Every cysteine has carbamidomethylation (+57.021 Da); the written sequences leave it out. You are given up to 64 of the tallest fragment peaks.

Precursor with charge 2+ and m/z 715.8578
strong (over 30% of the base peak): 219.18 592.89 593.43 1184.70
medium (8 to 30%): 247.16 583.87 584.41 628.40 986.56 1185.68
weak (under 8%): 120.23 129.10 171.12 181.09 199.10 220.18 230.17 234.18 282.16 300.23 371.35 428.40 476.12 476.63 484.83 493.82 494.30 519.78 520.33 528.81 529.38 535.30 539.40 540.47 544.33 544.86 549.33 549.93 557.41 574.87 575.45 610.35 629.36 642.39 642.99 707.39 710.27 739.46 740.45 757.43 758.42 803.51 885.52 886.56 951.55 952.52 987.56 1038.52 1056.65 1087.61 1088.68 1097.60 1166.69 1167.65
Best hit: FVPTTKEPCHSK (prob. 99%)
PTMs: only the fixed ones
Chemical formula: C63H99N17O19S
Share of listed intensity explained: 65%
Bond coverage: 9 of 11
Species: Homo sapiens
Measured neutral mass: 1429.701 Da
Matched peaks: 129.10 is y1-H2O+, 219.18 is a2+, 230.17 is b2-NH3+, 234.18 is y2+, 247.16 is b2+, 371.35 is y3+, 493.82 is y8++, 529.38 is b5-NH3+, 544.33 is y9++, 583.87 is y10-H2O++, 592.89 is y10++, 610.35 is y5-H2O+, 628.40 is y5+, 629.36 is y5+ isotope, 642.39 is y11++, 739.46 is y6-H2O+, 757.43 is y6+, 758.42 is y6+ isotope, 803.51 is b7+, 885.52 is y7+, 886.56 is y7+ isotope, 986.56 is y8+, 987.56 is y8+ isotope, 1087.61 is y9+, 1088.68 is y9+ isotope, 1166.69 is y10-H2O+, 1184.70 is y10+, 1185.68 is y10+ isotope

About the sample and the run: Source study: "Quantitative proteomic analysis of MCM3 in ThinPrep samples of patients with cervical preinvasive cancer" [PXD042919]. Derived from Homo sapiens. The sample: material: cervical cytology cells (ThinPrep liquid-based sample); method: Orbitrap Fusion, DDA. Proteins were digested with trypsin. Low-resolution MS/MS; allow 0.5 m/z on fragment masses.